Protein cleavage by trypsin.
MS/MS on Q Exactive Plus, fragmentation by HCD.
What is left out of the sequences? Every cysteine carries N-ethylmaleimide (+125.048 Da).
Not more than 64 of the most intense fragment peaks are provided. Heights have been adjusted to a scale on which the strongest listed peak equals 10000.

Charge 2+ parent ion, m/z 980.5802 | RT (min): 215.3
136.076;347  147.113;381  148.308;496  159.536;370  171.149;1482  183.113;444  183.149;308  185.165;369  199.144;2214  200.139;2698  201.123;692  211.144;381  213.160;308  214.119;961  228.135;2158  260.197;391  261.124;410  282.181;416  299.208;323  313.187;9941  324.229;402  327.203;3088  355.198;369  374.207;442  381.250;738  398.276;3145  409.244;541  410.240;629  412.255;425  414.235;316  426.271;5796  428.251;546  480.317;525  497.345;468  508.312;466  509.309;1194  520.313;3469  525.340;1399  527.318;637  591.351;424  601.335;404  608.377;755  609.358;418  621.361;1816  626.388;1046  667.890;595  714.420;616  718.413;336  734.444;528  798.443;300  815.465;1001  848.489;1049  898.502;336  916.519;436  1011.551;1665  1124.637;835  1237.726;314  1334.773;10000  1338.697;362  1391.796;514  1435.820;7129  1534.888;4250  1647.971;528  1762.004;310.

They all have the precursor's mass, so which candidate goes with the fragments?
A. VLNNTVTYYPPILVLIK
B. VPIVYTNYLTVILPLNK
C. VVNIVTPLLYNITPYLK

Pick C, VVNIVTPLLYNITPYLK. Matched b and y ions by option: 4 for A, 1 for B and 21 for C.

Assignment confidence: secure, 99%
Interpreted peaks:
- 136.076: imm. Y
- 147.113: y1
- 171.149: a2
- 183.113: internal-VT-H2O
- 183.149: internal-PL-CO
- 185.165: internal-IV-CO
- 199.144: b2
- 200.139: internal-NI-CO
- 201.123: internal-VT
- 211.144: internal-PL
- 213.160: internal-IV
- 214.119: internal-VN
- 228.135: internal-NI
- 260.197: y2
- 261.124: internal-PY
- 313.187: b3
- 324.229: internal-PLL
- 327.203: internal-VNI
- 374.207: internal-PYL
- 398.276: a4
- 409.244: b4-NH3
- 426.271: b4
- 428.251: internal-NIVT
- 497.345: a5
- 508.312: b5-NH3
- 520.313: y4
- 525.340: b5
- 601.335: internal-PLLYN
- 608.377: b6-H2O
- 609.358: b6-NH3
- 621.361: y5
- 626.388: b6
- 667.890: y11²⁺
- 714.420: internal-PLLYNI
- 718.413: y12²⁺
- 734.444: y6
- 848.489: y7
- 1011.551: y8
- 1124.637: y9
- 1237.726: y10
- 1334.773: y11
- 1435.820: y12
- 1534.888: y13
- 1647.971: y14
- 1762.004: y15